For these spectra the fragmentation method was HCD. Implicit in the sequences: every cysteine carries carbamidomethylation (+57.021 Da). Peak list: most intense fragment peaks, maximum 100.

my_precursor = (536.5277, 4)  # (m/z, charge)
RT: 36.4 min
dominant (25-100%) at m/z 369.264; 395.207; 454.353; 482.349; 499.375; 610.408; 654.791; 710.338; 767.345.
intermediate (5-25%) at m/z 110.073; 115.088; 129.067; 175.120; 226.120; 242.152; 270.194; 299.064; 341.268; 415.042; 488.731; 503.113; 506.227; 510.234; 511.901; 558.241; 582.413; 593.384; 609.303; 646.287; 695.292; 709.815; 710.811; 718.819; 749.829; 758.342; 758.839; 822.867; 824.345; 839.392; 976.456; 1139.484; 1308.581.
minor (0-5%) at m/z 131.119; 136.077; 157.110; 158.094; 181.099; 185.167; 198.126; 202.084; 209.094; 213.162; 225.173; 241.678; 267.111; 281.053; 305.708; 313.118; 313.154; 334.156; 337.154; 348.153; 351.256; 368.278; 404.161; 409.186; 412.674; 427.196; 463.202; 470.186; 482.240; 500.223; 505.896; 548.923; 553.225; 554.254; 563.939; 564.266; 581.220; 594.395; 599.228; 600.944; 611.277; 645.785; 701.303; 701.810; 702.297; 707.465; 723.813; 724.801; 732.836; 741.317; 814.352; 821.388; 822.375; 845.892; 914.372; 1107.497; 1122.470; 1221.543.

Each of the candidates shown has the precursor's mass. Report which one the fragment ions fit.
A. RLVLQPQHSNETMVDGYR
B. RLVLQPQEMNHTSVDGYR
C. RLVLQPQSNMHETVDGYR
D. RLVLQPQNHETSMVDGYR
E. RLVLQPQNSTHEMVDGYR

RLVLQPQSNMHETVDGYR, choice C. Counting the matched b and y ions gives 16 for A, 16 for B, 23 for C, 16 for D and 18 for E.

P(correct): 99%
Peak assignments:
- 482.349: b4+
- 369.264: b3+
- 767.345: y13++
- 610.408: b5+
- 395.207: y3+
- 654.791: y11++
- 454.353: a4+
- 511.901: y13+++
- 839.392: y7+
- 976.456: y8+
- 226.120: int. QP
- 582.413: a5+
- 510.234: y4+
- 341.268: a3+
- 758.839: y13-NH3++
- 709.815: y12-H2O++
- 110.073: immonium H
- 609.303: y5+
- 175.120: y1+
- 1308.581: y11+
- 718.819: y12++
- 758.342: y13-H2O++
- 488.731: y8++
- 270.194: b2+
- 822.867: y14-NH3++
- 242.152: int. LQ
- 593.384: b5-NH3+
- 558.241: int. PQSNM
- 646.287: y11-H2O++ iso1
- 198.126: int. QP-CO
- 1107.497: y9+
- 313.154: int. PQS
- 305.708: b5++
- 241.678: b4++
- 1221.543: y10+
- 645.785: y11-H2O++
- 821.388: y7-H2O+
- 611.277: y10++
- 427.196: int. PQSN
- 202.084: int. SN
- 213.162: int. LV
- 470.186: int. SNMH
- 136.077: immonium Y
- 554.254: y9++
- 158.094: y1-NH3+
- 351.256: b3-H2O+
- 157.110: y1-H2O+
- 185.167: int. LV-CO
- 822.375: y7-NH3+
- 267.111: int. HE
- 707.465: b6+